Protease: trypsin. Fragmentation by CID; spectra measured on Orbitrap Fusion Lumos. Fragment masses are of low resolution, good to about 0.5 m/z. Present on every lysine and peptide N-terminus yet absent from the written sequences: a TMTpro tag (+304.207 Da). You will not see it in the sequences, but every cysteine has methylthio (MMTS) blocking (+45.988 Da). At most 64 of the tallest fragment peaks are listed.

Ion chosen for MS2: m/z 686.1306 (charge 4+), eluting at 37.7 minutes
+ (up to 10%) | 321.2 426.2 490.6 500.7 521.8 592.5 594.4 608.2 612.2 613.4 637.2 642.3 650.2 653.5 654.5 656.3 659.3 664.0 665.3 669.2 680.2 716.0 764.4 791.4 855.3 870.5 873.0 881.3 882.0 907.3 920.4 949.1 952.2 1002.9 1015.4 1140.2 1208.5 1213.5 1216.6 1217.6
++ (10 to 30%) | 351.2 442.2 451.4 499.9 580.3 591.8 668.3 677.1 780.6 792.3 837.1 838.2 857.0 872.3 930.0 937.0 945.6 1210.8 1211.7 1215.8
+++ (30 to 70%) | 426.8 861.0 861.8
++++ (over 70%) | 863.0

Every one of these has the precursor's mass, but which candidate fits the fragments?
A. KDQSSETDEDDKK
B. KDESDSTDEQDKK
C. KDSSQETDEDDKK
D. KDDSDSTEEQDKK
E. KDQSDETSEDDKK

Selected: E, KDQSDETSEDDKK.

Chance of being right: 0.99
Matched peaks:
| m/z | ion |
|---|---|
| 426.8 | b2++ |
| 442.2 | y2++ |
| 451.4 | y1+ |
| 499.9 | y3++ |
| 591.8 | b5++ |
| 656.3 | b6++ |
| 665.3 | y6++ |
| 716.0 | y7++ |
| 780.6 | y8++ |
| 838.2 | y9++ |
| 930.0 | b11++ |
| 945.6 | y11++ |
| 1002.9 | y12++ |